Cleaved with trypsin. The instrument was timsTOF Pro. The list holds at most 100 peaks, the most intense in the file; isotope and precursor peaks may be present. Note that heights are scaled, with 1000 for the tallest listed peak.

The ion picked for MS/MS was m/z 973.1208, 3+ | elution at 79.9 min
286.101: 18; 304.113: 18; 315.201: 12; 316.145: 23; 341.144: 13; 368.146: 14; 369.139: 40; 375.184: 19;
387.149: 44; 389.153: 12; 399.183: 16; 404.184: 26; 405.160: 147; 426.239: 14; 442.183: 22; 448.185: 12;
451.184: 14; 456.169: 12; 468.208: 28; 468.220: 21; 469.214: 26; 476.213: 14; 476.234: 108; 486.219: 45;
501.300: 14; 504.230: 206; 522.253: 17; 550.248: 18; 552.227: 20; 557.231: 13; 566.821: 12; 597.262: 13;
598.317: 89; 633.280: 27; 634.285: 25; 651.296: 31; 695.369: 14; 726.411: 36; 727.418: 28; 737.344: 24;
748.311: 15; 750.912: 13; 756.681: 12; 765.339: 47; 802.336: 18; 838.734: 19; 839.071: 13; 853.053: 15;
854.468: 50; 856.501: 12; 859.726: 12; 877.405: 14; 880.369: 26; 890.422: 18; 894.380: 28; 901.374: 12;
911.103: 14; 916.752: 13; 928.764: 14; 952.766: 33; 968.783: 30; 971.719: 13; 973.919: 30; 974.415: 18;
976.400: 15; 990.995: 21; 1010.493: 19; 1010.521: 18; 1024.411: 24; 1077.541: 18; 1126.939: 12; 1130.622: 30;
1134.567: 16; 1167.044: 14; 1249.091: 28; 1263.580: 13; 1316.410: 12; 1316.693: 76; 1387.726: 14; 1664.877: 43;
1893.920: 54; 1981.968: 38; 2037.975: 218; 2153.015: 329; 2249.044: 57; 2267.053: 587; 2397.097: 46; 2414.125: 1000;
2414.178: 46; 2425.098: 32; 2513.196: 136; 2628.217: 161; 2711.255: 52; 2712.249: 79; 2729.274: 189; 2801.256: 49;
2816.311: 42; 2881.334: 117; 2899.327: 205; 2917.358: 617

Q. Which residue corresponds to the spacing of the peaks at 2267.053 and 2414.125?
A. Peak-to-peak difference 147.072; matches phenylalanine (F), residue mass 147.068.

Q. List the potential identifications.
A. TSTDVFNDGSDDYLAWYLQKPGEAPK
Est. probability: 99%
Also possible: n/a

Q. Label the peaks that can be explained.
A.
2414.125 y21
2917.358 parent
2267.053 y20
2153.015 y19
2037.975 y18
504.230 b5
2729.274 y24
2628.217 y23
405.160 b4
2513.196 y22
476.234 a5
598.317 y6
2712.249 y24-H2O M+1
1316.693 y11
2249.044 y20-H2O
1893.920 y16
2711.255 y24-H2O
854.468 y8
765.339 b7
2397.097 y21-NH3
486.219 b5-H2O
387.149 b4-H2O
2816.311 y25
726.411 y7
651.296 b6
1130.622 y10
727.418 y7 M+1
633.280 b6-H2O
880.369 b8
737.344 a7
1024.411 b10
990.995 y17++
1010.493 y18-H2O++
304.113 internal STD
286.101 internal STD-H2O
748.311 b7-NH3
476.213 internal DVFN
1387.726 y12
426.239 y4-H2O
750.912 y13++
315.201 y3

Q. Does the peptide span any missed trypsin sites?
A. Missed sites: 0.

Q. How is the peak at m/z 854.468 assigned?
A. m/z 854.468 = y8; the last 8 residues (QKPGEAPK), charge 1+.

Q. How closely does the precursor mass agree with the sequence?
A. Calculated m/z: 973.1224; error: -1.6 ppm.